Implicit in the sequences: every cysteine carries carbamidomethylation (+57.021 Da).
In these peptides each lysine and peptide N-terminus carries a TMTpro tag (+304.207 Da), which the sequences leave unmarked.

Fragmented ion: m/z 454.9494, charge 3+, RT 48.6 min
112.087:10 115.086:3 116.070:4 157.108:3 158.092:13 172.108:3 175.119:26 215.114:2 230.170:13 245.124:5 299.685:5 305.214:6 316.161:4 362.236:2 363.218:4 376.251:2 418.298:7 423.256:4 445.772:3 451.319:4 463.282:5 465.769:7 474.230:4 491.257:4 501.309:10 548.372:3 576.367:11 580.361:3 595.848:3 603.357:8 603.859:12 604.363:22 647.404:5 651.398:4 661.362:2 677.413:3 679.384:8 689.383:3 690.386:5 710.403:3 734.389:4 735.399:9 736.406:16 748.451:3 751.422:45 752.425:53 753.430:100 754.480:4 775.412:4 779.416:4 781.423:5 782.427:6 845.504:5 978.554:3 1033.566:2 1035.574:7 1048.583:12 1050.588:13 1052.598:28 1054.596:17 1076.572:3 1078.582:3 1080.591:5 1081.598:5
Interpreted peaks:
- imm(R-NH3), 112.087
- b3-NH3++, 299.685
- tag ion, 305.214
- b1, 362.236
- y5++, 423.256
- y1, 451.319
- y6++, 501.309
- y2, 580.361
- y3, 651.398
- y4, 748.451
- y5, 845.504
Ranked matches:
#1 GRPPAEK (90%)
Modifications: only the fixed ones
Elemental formula: C48[13C]14H105N13[15N]4O16
Calculated monoisotopic mass: 1361.8276 Da
Precursor error: -0.9 ppm
Share of listed intensity explained: 9%
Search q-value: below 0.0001
Precursor neutral mass: 1361.826 Da

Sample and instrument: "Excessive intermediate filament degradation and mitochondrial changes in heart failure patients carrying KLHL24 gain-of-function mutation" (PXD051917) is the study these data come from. Species sampled: Homo sapiens. Protease for the digest: trypsin. Spectra from Orbitrap Exploris 480, fragmentation method HCD.